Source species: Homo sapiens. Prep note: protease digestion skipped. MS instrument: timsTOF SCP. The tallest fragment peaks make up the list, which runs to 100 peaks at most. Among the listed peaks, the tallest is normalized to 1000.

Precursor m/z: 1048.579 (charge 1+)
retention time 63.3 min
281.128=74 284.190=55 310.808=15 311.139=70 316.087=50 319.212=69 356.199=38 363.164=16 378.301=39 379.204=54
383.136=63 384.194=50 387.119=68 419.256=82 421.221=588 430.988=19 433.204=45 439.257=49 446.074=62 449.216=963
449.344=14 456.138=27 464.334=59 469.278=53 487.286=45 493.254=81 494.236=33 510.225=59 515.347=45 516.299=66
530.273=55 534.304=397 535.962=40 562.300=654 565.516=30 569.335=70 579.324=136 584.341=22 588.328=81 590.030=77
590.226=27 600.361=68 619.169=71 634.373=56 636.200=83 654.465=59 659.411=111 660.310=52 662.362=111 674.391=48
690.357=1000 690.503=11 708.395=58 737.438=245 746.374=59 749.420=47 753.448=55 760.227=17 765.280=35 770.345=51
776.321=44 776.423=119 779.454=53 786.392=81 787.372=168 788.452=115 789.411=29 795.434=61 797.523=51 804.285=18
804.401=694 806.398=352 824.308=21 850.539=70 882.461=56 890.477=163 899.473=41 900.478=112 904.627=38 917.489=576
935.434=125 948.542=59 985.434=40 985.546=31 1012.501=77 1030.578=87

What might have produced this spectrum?
(-17.03)-QLSHLQNLI (confidence 0.99)

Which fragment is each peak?
y4 487.29; y6 737.44; b4 449.22; b5 562.30; b6 690.36; b7 804.40; b8 917.49; y4-H2O 469.28; b7-H2O 786.39; b7-NH3 787.37; b8-H2O 899.47; a4 421.22; a5 534.30; a6 662.36; prec-H2O 1030.58; int LQN 356.20; int HLQ 379.20; int HLQN 493.25

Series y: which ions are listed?
y4 and y6.

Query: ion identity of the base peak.
m/z 690.357 is b6: the first 6 residues (QLSHLQ), charge 1+.

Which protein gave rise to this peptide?
Golgin subfamily B member 1 (GOLGB1, Q14789), residues 2980 to 2988.

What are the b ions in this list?
b4, b5, b6, b7 and b8.